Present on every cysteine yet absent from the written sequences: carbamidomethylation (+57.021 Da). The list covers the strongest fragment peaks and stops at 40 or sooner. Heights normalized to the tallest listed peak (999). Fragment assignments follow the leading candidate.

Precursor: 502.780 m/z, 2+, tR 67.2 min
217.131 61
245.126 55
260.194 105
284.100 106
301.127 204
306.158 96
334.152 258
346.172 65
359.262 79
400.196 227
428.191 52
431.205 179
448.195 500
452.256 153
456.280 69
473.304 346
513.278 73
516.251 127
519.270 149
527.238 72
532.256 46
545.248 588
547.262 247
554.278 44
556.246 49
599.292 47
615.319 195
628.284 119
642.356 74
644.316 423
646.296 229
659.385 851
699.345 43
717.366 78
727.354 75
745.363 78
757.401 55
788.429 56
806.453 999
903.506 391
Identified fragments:
mz,ion
260.194,y2+ +LK
359.262,y3+ +V
473.304,y4+ +N
659.385,y5+ +W
806.453,y6+ +F
903.506,y7+ +P
452.256,y7++
346.172,b3+ +TPF
532.256,b4+ +W
646.296,b5+ +N
745.363,b6+ +V
456.280,y4-NH3+
642.356,y5-NH3+
628.284,b5-H2O+
727.354,b6-H2O+
717.366,a6+
217.131,internal PF-CO
245.126,internal PF
301.127,internal WN
306.158,internal FW-CO
334.152,internal FW
400.196,internal WNV
431.205,internal PFW
448.195,internal FWN
513.278,internal WNVL
545.248,internal PFWN
547.262,internal FWNV
644.316,internal PFWNV
757.401,internal PFWNVL
First choice: TPFWNVLK
Certainty: 99%
Molecular formula: C50H73N11O11; Theoretical neutral mass: 1003.5491 Da; Explained intensity: 88%; Backbone bonds with an ion: 6 of 7; Neutral mass: 1003.545 Da

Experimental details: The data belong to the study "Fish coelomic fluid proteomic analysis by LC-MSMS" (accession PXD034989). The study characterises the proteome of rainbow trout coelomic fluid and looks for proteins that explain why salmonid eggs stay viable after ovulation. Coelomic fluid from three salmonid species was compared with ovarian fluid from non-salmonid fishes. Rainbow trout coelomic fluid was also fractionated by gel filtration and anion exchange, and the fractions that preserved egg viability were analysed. For digestion, trypsin was used. The instrument was timsTOF Pro.